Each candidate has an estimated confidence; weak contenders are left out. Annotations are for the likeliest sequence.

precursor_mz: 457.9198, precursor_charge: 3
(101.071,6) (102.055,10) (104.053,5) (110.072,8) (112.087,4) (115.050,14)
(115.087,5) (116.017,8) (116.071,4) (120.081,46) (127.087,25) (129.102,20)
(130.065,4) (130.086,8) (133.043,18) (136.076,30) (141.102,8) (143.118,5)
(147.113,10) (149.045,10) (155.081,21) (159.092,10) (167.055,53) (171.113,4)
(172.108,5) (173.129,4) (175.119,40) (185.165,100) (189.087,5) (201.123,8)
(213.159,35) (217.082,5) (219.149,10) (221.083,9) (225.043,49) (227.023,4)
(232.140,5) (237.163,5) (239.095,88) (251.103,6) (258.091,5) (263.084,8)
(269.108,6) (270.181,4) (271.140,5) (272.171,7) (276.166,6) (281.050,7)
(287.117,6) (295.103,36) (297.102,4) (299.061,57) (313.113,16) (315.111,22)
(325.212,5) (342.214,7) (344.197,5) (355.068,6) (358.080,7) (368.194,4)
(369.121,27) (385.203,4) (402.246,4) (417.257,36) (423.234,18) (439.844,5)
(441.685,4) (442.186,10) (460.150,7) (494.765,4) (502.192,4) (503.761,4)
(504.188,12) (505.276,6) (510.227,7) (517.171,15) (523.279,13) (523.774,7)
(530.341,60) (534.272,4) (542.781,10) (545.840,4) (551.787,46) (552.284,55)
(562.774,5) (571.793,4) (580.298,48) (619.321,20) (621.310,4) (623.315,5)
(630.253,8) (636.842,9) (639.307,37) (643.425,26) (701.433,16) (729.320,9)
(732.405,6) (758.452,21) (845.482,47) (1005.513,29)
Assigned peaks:
mz,ion
417.257,y3 +KRN
530.341,y4 +L
643.425,y5 +I
758.452,y6 +D
845.482,y7 +S
1005.513,y8 +C[+57.0215]
551.787,y9 2+ +P
368.194,y9 3+
580.298,y10 2+ +G
636.842,y11 2+ +L
213.159,b2 +VL
270.181,b3 +G
729.320,b7
115.050,y1-H2O
542.781,y9-H2O 2+
185.165,a2
315.111,internal GPC[+57.0215]
460.150,internal PC[+57.0215]SD
112.087,immonium R-NH3
133.043,immonium C(cam)
552.284,y9 2+ isotope
Leading candidate: VLGPC[+57.0215]SDILKRN 0.99
Mods: carbamidomethylation on C5 | Calculated mass: 1370.7340 Da | Bonds covered: 9 of 11 | Order not fixed by the main ion series: K10-N12

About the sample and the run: organism=Homo sapiens. Recorded for this sample: extract: K-GG peptide immunoprecipitation; dose: 15 mg protein input. Peptides were fragmented with HCD.